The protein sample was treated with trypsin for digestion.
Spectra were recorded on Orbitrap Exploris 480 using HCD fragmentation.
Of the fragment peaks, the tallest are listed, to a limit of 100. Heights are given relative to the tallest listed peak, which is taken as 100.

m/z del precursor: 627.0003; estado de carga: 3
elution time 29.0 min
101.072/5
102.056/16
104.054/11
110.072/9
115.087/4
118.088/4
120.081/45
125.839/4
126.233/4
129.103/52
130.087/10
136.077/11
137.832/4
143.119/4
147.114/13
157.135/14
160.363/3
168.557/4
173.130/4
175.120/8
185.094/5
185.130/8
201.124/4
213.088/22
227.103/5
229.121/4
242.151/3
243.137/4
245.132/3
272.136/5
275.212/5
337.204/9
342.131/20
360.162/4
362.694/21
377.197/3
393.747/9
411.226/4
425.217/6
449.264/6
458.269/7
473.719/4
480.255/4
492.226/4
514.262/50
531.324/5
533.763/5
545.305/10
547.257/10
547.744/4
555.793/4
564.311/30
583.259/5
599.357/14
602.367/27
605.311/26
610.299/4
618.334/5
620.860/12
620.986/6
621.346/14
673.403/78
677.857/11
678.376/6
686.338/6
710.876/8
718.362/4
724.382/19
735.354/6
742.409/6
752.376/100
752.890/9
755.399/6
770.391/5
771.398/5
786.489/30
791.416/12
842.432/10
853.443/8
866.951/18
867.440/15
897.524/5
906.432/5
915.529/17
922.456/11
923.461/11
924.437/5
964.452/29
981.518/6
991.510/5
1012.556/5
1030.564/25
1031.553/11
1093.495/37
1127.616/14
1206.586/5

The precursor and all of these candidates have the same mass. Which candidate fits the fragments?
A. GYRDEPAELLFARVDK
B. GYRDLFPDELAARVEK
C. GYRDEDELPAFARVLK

Result: B, GYRDLFPDELAARVEK. Count of matched b and y ions: 4 for A, 23 for B and 4 for C.

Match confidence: confident, 99%
Labelled peaks: {"E immonium": 102.056, "F immonium": 120.081, "y1-H2O": 129.103, "y1-NH3": 130.087, "Y immonium": 136.077, "y1": 147.114, "int. LA-CO": 157.135, "int. PD-CO": 185.094, "int. LA": 185.130, "int. DL-CO": 201.124, "int. PD": 213.088, "int. DL": 229.121, "int. EL": 243.137, "int. FP": 245.132, "int. RD": 272.136, "y6 2+": 337.204, "int. PDE": 342.131, "b3-NH3": 360.162, "b3": 377.197, "y7 2+": 393.747, "b7 2+": 425.217, "y8-H2O 2+": 449.264, "y8 2+": 458.269, "b8-H2O 2+": 473.719, "b4": 492.226, "y4": 531.324, "b9 2+": 547.257, "y10-NH3 2+": 555.793, "y10 2+": 564.311, "y5": 602.367, "b5": 605.311, "precursor-H2O 3+": 620.986, "y6": 673.403, "a6": 724.382, "b6-NH3": 735.354, "b6": 752.376, "b13 2+": 752.890, "y7": 786.489, "b15 2+": 866.951, "y8-H2O": 897.524, "y8": 915.529, "b8": 964.452, "y9-H2O": 1012.556, "y9": 1030.564, "b9": 1093.495, "y10": 1127.616, "b10": 1206.586}